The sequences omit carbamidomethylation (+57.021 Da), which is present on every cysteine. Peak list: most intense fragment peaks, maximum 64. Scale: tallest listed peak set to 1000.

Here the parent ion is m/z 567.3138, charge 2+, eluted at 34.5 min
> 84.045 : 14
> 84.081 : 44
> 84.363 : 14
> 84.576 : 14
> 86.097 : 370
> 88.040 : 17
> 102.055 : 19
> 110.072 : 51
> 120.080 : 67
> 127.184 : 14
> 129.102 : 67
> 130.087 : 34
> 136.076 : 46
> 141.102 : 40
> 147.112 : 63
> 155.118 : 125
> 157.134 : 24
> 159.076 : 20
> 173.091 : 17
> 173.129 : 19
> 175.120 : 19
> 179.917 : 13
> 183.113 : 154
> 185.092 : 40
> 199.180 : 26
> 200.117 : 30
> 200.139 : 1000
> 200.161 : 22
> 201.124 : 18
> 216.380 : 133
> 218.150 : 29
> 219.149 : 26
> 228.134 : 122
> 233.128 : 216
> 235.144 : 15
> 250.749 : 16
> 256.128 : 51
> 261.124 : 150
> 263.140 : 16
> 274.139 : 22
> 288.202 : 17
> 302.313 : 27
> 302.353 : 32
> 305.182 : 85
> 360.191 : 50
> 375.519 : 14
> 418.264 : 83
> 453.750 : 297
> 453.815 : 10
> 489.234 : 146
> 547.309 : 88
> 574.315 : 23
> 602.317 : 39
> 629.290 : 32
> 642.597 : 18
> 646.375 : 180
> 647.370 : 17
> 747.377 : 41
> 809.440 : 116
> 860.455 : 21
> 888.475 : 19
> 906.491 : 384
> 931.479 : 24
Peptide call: NIPYVEISAK
Estimated confidence: 0.99
Could also be: none found
Modified residues: none
Calculated monoisotopic mass: 1132.6128 Da
Error: +0.2 ppm
Share of listed intensity explained: 75%
Bond coverage: 8 of 9
Observed mass: 1132.613 Da
Fragment ions: 200.139 (a2); 906.491 (y8); 86.097 (imm L/I); 453.750 (y8²⁺); 233.128 (int PY-CO); 646.375 (y6); 261.124 (int PY); 489.234 (int PYVE); 228.134 (b2); 809.440 (y7); 547.309 (y5); 305.182 (y3); 418.264 (y4); 129.102 (y1-H2O); 147.112 (y1); 360.191 (int PYV); 136.076 (imm Y); 84.081 (imm K-NH3); 602.317 (int PYVEI); 130.087 (y1-NH3); 218.150 (y2); 159.076 (int SA); 888.475 (y8-H2O); 102.055 (imm E); 201.124 (y2-NH3); 263.140 (int YV); 235.144 (int YV-CO); 84.045 (imm E-H2O)

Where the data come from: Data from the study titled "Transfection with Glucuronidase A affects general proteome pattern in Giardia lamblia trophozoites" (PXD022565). organism=Giardia duodenalis assemblage B. Recorded for this sample: strain: WBC6; material: trophozoites; genotype: wild type (untransfected); medium: modified TYI-S-33. Digest: trypsin. The measurements used Q Exactive HF as the mass spectrometer and HCD for fragmentation.